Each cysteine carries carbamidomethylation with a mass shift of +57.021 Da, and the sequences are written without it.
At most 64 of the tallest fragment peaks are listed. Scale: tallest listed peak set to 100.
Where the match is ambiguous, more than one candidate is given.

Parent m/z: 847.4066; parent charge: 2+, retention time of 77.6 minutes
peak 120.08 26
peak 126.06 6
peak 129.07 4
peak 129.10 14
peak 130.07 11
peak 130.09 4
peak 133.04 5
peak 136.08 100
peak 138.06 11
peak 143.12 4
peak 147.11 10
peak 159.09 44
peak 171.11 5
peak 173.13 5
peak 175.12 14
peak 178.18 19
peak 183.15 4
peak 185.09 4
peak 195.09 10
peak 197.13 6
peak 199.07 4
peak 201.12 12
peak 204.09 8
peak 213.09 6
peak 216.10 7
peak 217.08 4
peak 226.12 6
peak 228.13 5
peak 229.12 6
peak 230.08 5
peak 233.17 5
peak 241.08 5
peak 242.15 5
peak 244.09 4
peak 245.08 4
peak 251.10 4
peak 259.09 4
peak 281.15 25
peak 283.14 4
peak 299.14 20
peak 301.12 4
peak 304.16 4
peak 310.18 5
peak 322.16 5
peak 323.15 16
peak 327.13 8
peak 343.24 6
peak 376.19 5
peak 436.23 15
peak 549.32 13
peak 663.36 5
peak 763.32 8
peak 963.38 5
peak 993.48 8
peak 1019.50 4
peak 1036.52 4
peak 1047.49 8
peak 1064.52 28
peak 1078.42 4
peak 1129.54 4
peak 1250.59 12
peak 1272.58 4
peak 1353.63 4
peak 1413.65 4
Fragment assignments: {"136.08": "Y immonium", "159.09": "W immonium", "195.09": "b(2)", "216.10": "internal NT", "228.13": "internal LN", "230.08": "internal ND", "242.15": "internal QI", "281.15": "y(2)", "299.14": "internal YY-CO", "301.12": "internal NDA", "323.15": "b(3)", "327.13": "internal YY", "436.23": "b(4)", "549.32": "b(5)", "663.36": "b(6)", "993.48": "b(9)", "1036.52": "a(10)", "1047.49": "b(10)-NH3", "1064.52": "b(10)", "1250.59": "b(11)", "1413.65": "b(12)"}
Possible peptides:
1) GHQILNTNDAWYYV, probability 99%
Formula: C78H108N20O23
Calculated mass: 1692.7896 Da
Precursor error: +5.3 ppm
Explained intensity: 55%
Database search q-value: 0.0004
Precursor neutral mass: 1692.799 Da
Termini: one end was not made by the enzyme
Order taken from the database: G1-H2, T7-D9, Y13-V14

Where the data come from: Proteins were proteolysed with trypsin. Fragmentation by HCD; spectra measured on Orbitrap Fusion Lumos.